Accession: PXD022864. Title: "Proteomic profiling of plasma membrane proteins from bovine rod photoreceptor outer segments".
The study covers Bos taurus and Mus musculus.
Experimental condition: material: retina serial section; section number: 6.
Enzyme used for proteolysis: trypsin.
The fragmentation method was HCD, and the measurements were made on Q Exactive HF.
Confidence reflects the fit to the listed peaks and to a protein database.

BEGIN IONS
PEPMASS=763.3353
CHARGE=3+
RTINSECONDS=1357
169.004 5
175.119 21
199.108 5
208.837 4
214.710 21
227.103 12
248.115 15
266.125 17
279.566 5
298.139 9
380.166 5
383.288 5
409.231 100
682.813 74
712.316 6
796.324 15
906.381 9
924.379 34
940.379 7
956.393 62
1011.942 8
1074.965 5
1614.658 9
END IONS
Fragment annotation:
* 175.12 = y1
* 248.12 = b3-H2O
* 266.13 = b3
* 380.17 = b5
* 409.23 = y3
* 682.81 = y11(2+)
* 906.38 = b10-H2O
* 924.38 = b10
* 940.38 = b18(2+)
* 1011.94 = y18(2+)
Peptide call: GAHGGTAEQDPREEAEEDPHR
Estimated confidence: highly likely, 90%
PTMs: none | Matched intensity: 64% | Species: Mus musculus | Neutral mass: 2286.984 Da | Residues whose order the peaks leave open: G1-H3, T6-D10, P11-D18, P19-H20